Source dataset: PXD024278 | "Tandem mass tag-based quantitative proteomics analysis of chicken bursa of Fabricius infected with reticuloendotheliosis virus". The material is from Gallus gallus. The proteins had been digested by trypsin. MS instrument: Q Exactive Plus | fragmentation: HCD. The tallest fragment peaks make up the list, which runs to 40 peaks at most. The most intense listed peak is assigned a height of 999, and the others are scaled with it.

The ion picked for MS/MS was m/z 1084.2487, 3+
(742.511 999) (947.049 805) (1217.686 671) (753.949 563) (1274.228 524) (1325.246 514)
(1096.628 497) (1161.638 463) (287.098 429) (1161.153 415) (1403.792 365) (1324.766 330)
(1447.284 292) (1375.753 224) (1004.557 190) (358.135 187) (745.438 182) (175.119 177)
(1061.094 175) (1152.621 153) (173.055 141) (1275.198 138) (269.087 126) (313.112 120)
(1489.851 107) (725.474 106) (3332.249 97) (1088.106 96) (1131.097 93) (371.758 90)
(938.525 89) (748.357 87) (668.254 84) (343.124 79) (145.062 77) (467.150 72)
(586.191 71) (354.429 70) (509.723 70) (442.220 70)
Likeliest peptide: DGNASGTTLLEALDC[Carbamidomethyl]ILPPTRPTDK[TMT6plex]PLR
Match confidence: 99%
Modified residues: carbamidomethylation on C15 and a TMT 6/10/11-plex tag on K25; Mass error: +0.4 ppm; Observed mass: 3249.724 Da
Peak assignments: 175.12 = y1+, 742.51 = y4+, 371.76 = y4++, 753.95 = y11++, 947.05 = y14++, 1004.56 = y15++, 1061.09 = y16++, 1096.63 = y17++, 1161.15 = y18++, 1217.69 = y19++, 1274.23 = y20++, 1324.77 = y21++, 1403.79 = y23++, 1447.28 = y24++, 173.06 = b2+, 287.10 = b3+, 358.14 = b4+, 1489.85 = y11-NH3+, 745.44 = y11-NH3++, 938.53 = y14-NH3++, 1088.11 = y17-NH3++, 1152.62 = y18-NH3++, 269.09 = b3-H2O+, 145.06 = a2+